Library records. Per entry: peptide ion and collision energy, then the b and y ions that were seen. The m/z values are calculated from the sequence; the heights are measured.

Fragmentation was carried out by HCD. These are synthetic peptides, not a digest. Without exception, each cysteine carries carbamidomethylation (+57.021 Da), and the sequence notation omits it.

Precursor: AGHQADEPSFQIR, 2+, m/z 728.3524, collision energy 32
175.119 19 y1
266.125 100 b3
288.203 4 y2
374.211 1 y6++
394.183 39 b4
416.262 5 y3
465.220 16 b5
563.330 3 y4
580.247 14 b6
650.362 5 y5
664.323 43 y11++
692.834 5 y12++
709.290 13 b7
747.415 90 y6
876.457 59 y7
991.484 47 y8
1062.521 99 y9
1168.502 1 b11
1190.580 60 y10

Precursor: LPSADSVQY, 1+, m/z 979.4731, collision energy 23
211.144 2 b2
298.176 1 b3
310.140 12 y2
369.213 5 b4
409.208 2 y3
484.240 31 b5
496.240 2 y4
571.272 23 b6
611.267 4 y5
670.341 99 b7
682.304 7 y6
769.336 6 y7
798.399 100 b8
866.389 20 y8

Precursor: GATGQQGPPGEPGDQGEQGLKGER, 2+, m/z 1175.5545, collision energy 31
175.119 15 y1
230.114 5 b3
287.135 10 b4
304.162 8 y2
361.183 31 y3
415.194 13 b5
489.278 12 y4
543.252 6 b6
600.274 9 b7
602.362 3 y5
659.383 15 y6
685.837 8 y13++
697.326 3 b8
778.869 2 y15++
787.442 17 y7
794.379 2 b9
827.395 7 y16++
851.401 3 b10
875.921 68 y17++
904.432 24 y18++
916.485 3 y8
968.461 4 y19++
973.506 16 y9
980.443 24 b11
1023.977 5 b22++
1032.491 2 y20++
1061.001 5 y21++
1101.565 46 y10
1111.525 8 y22++
1216.592 7 y11
1249.544 8 b14
1273.613 5 y12
1370.666 100 y13
1499.708 4 y14
1556.730 7 y15
1653.783 15 y16
1750.835 11 y17
1807.857 14 y18

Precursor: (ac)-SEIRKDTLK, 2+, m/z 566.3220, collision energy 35
130.050 20 b1
147.113 100 y1
259.092 5 b2
260.197 21 y2
361.245 29 y3
372.177 4 b3
386.203 7 b6++
436.727 12 b7++
437.279 25 y7++
476.271 8 y4
493.269 6 b8++
501.801 6 y8++
528.278 17 b4
604.366 6 y5
656.373 14 b5
760.468 5 y6
771.400 84 b6
872.447 37 b7
985.531 45 b8

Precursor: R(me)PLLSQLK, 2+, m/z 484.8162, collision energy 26
147.113 59 y1
247.676 1 b4++
260.197 35 y2
268.177 3 b2
291.192 2 b5++
355.221 12 b6++
381.261 5 b3
388.255 2 y3
399.758 5 y7++
411.763 9 b7++
475.287 9 y4
494.345 22 b4
581.377 16 b5
588.372 3 y5
709.436 100 b6
798.508 8 y7
822.520 76 b7

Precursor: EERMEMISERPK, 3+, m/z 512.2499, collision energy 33
147.113 4 y1
244.166 4 y2
308.674 11 y5++
338.142 3 b5++
365.216 6 y6++
400.267 6 y3
403.662 2 b6++
415.194 2 b3
430.737 2 y7++
529.309 12 y4
546.234 4 b4
616.341 100 y5
638.829 2 y10++
646.292 2 b10++
675.277 40 b5
694.818 1 b11++
703.350 3 y11++
729.425 22 y6
806.317 43 b6
860.466 4 y7
919.401 3 b7

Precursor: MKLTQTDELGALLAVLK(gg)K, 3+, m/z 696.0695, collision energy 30
147.113 5 y1
260.143 6 b2
373.227 3 b3
389.251 24 y2
393.266 8 y6++
449.808 3 y7++
474.229 2 b8++
502.335 35 y3
530.771 2 b9++
559.282 9 b10++
594.800 19 b11++
601.403 47 y4
602.333 2 b5
651.342 14 b12++
672.440 100 y5
703.381 1 b6
707.884 6 b13++
743.403 4 b14++
785.524 55 y6
792.937 1 b15++
818.408 3 b7
857.491 2 y15++
898.608 13 y7
914.033 1 y16++
947.450 9 b8
969.646 4 y8
1026.667 11 y9
1060.534 5 b9
1117.556 7 b10
1139.751 1 y10
1188.593 30 b11
1301.677 14 b12